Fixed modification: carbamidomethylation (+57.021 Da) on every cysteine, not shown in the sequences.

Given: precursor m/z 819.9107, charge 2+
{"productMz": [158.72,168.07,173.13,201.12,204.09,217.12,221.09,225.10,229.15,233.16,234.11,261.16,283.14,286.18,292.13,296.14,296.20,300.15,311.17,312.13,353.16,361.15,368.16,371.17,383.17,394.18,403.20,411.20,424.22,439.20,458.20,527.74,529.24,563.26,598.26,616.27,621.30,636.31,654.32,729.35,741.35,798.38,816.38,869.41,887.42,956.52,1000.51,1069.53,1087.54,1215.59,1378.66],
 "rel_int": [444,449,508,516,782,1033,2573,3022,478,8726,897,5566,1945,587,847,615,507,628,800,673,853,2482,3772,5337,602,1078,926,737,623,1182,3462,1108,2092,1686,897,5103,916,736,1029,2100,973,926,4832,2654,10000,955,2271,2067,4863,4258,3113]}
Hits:
  IFYGASIASLSASHSQ (99%)
Theoretical neutral mass: 1637.8049 Da
Precursor error: +1.2 ppm
Intensity explained: 82%
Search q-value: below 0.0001
Explained peaks: 234.11 is y(2); 371.17 is y(3); 458.20 is y(4); 529.24 is y(5); 616.27 is y(6); 729.35 is y(7); 816.38 is y(8); 887.42 is y(9); 1000.51 is y(10); 1087.54 is y(11); 1215.59 is y(13); 1378.66 is y(14); 261.16 is b(2); 424.22 is b(3); 353.16 is y(3)-H2O; 598.26 is y(6)-H2O; 798.38 is y(8)-H2O; 869.41 is y(9)-H2O; 1069.53 is y(11)-H2O; 621.30 is b(6)-H2O; 233.16 is a(2); 173.13 is internal-SI-CO; 201.12 is internal-SI; 221.09 is internal-YG; 225.10 is internal-SH; 292.13 is internal-YGA; 296.14 is internal-ASH; 312.13 is internal-SHS; 368.16 is internal-FYG; 383.17 is internal-SASH; 439.20 is internal-FYGA

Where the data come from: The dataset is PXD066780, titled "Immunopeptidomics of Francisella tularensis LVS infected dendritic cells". Protease: none. The instrument in this experiment was Q Exactive.